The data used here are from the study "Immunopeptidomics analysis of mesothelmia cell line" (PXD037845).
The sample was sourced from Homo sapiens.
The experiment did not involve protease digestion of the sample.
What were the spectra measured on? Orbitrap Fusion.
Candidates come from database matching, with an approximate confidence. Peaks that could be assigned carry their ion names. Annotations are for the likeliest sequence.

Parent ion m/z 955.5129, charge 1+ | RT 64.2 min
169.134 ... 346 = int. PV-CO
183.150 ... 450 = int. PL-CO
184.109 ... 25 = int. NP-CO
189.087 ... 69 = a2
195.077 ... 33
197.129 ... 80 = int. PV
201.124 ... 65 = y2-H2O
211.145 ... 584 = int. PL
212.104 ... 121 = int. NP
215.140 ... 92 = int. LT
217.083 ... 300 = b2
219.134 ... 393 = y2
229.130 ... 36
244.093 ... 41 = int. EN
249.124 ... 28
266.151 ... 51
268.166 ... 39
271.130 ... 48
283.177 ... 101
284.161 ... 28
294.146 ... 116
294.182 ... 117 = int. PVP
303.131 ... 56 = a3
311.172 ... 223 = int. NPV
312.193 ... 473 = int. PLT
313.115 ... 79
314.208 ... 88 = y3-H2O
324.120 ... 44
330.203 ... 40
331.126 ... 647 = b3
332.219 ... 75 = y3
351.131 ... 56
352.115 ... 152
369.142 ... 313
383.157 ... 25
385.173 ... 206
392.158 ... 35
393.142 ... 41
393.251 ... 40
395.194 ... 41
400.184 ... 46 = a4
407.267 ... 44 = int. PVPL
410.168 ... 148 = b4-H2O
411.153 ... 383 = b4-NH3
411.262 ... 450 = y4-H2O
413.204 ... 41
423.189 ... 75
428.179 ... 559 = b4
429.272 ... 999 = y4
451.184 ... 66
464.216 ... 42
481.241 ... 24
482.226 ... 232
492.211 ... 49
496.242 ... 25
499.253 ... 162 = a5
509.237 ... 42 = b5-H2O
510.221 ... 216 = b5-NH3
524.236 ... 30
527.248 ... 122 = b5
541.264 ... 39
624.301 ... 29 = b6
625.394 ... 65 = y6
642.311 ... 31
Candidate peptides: {"SENPVPLTV": "almost certain, 99%"}
Explained intensity: 77%; Bonds covered: 6 of 8; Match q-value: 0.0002; Protein: Leucine-rich repeat-containing protein 47 (LRRC47, Q8N1G4); Residues: 315-323; Organism: Homo sapiens; Precursor neutral mass: 954.506 Da; Residues the ladder does not order: S1-E2, T8-V9